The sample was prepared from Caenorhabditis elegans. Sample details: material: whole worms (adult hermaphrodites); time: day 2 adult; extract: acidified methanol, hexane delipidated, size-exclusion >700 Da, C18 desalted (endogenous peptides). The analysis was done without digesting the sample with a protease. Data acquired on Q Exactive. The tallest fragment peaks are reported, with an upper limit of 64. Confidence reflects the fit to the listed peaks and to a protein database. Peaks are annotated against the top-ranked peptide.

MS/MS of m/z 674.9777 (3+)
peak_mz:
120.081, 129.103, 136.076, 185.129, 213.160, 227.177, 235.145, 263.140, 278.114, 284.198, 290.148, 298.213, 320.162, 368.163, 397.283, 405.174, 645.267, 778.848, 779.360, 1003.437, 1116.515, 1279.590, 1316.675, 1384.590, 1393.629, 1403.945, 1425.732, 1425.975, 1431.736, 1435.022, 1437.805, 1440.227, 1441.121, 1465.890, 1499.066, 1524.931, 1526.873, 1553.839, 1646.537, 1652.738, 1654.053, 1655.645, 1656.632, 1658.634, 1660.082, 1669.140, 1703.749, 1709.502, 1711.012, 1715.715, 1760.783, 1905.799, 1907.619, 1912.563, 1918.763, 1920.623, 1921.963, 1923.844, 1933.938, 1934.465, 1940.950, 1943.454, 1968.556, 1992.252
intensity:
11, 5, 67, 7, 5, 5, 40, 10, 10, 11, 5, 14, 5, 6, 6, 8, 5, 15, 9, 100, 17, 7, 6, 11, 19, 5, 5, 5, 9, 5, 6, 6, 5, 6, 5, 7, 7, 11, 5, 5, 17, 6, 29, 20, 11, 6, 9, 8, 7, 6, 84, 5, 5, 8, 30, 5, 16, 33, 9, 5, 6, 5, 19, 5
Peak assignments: 290.148: y2 +RD; 405.174: y3 +D; 1003.437: y8; 1116.515: y9 +L; 1279.590: y10 +Y; 1393.629: y11 +N; 778.848: y12++ +Y; 1703.749: y13 +F; 1760.783: y14 +G; 1923.844: y15 +Y; 263.140: b2 +VY; 320.162: b3 +G; 235.145: a2; 278.114: int(YN); 368.163: int(YGF); 120.081: F immonium; 136.076: Y immonium
Assignment: VYGFYNYLPKEEDDRD
Estimated confidence: 99%
Formula: C92H127N21O31; Bond coverage: 10 of 15; From protein: Neuropeptide-Like Protein (nlp-57, Q19216); Taxon: Caenorhabditis elegans; Order not shown by the fragments: P9-D13, R15-D16